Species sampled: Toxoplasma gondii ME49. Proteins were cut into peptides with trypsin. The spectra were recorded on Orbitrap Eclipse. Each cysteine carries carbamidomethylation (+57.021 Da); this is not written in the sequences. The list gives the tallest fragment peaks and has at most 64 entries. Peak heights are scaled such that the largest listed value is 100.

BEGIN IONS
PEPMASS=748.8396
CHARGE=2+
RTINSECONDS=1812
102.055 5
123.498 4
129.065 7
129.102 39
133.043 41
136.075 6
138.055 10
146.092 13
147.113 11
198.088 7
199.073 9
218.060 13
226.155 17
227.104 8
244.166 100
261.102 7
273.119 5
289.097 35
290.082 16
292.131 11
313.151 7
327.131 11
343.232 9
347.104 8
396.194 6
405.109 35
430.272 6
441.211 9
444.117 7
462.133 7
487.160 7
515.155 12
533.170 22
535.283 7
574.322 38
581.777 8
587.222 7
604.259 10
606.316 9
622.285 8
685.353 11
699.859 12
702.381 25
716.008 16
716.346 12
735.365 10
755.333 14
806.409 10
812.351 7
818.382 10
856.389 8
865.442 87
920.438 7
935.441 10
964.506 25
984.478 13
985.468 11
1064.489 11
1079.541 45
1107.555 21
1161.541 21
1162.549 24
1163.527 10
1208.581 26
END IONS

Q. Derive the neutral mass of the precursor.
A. In daltons, 1495.665, from (m/z − 1.00728) × 2.

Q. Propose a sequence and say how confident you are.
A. AGCEDVYQGSSVPK
Confidence: 0.99

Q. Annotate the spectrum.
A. imm. E 102.055 | b2 129.065 | y1-H2O 129.102 | imm. C(cam) 133.043 | imm. Y 136.075 | y1 147.113 | int GC 218.060 | y2-H2O 226.155 | y2 244.166 | a3 261.102 | int QGS 273.119 | b3 289.097 | int CE 290.082 | int YQ 292.131 | y3 343.232 | int GCE 347.104 | int CED 405.109 | y4 430.272 | int GCED 462.133 | b5-H2O 515.155 | b5 533.170 | y6 574.322 | y7-NH3 685.353 | y7 702.381 | y8 865.442 | y9 964.506 | y10 1079.541 | y11 1208.581

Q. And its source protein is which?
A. Uncharacterized protein (TGME49_240510, S8GFU2), residues 324 to 337.

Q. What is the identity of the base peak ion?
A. The peak at m/z 244.166 is assigned to y2, which represents the last 2 residues (PK), charge 1+.

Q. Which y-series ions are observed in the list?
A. y1, y2, y3, y4, y6, y7, y8, y9, y10 and y11.